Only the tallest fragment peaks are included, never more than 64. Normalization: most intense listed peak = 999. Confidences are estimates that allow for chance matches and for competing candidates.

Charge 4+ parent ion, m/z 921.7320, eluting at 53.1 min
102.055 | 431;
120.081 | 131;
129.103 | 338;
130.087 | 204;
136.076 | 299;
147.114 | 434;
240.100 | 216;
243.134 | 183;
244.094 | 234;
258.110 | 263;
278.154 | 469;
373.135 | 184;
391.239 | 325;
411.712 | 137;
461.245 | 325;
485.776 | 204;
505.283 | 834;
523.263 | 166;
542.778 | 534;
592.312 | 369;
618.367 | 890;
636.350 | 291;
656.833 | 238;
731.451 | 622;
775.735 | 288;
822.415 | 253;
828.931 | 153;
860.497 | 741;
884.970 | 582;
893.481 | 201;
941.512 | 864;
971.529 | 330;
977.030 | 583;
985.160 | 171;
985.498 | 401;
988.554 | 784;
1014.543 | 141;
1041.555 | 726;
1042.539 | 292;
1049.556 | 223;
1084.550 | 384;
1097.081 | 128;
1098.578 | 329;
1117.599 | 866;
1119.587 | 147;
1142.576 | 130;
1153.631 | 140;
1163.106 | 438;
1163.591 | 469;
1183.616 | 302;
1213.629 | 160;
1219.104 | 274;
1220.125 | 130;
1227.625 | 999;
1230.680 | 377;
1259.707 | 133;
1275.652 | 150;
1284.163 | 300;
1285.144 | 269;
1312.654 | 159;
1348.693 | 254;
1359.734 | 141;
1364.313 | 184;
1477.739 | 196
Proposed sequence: KADHAIGEVYVETNKLLAENEELEQEILNLMK, probability 0.99
Modifications: none
Formula: C161H263N41O55S
Precursor error: +6.1 ppm
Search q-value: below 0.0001
From protein: Arginine--tRNA ligase (argS, Q6LYG5)
Organism: Methanococcus maripaludis
Residues whose order the peaks leave open: K1-A5, G7-E8, T13-L16
Annotation:
immonium E: 102.055
y1-H2O+: 129.103
y1-NH3+: 130.087
immonium Y: 136.076
y1+: 147.114
int(EQ-H2O): 240.100
int(EL): 243.134
int(EN): 244.094
int(EQ): 258.110
y2+: 278.154
int(ENE): 373.135
y3+: 391.239
b8++: 411.712
b9++: 461.245
y8-H2O++: 485.776
y4+: 505.283
b5+: 523.263
b10++: 542.778
b11++: 592.312
y5+: 618.367
b6+: 636.350
b12++: 656.833
y6+: 731.451
b21+++: 775.735
b8+: 822.415
y7+: 860.497
b16++: 884.970
b17++: 941.512
y8-NH3+: 971.529
b18++: 977.030
b26+++: 985.160
b26+++ M+1: 985.498
y8+: 988.554
b19++: 1041.555
b10+: 1084.550
b20++: 1098.578
y9+: 1117.599
b21++: 1163.106
b11+: 1183.616
b22-NH3++: 1219.104
b22++: 1227.625
y10+: 1230.680
b23-NH3++: 1275.652
b23++: 1284.163
b12+: 1312.654
b24++: 1348.693
y11+: 1359.734

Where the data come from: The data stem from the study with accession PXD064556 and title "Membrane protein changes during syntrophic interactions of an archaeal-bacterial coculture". The study's record names Nitratidesulfovibrio vulgaris str. Hildenborough and Methanococcus maripaludis S2. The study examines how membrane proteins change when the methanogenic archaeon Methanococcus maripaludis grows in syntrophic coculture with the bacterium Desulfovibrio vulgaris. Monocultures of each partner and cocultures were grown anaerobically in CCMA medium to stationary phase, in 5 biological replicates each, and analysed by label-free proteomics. Experimental condition: material: whole cells; medium: CCMA medium, anaerobic, 37 °C; time: stationary phase. The proteins were cleaved with trypsin. Fragmentation: HCD; instrument: Orbitrap Exploris 480.